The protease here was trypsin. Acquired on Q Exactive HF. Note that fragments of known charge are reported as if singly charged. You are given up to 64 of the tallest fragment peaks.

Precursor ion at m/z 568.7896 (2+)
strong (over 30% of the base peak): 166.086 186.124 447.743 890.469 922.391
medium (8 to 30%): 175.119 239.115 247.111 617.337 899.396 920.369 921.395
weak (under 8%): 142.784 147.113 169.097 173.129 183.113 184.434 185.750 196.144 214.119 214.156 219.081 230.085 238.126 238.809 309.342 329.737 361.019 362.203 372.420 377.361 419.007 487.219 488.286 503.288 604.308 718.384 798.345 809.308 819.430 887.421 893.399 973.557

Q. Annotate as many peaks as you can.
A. y(1) (175.12), y(6) (617.34), y(7) (718.38), y(8) (819.43), y(9) (890.47), b(2) (247.11), b(2)-CH4SO (183.11)

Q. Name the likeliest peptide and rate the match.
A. VM(+15.99)ATTGGTNLR
Reliability: 99%
Other contenders: none

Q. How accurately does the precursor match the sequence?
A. Error in ppm: -0.8 (calculated m/z 568.7901).

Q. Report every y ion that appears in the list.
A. y1, y6, y7, y8 and y9.

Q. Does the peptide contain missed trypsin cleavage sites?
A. No missed cleavages.

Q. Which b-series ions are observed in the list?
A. b2.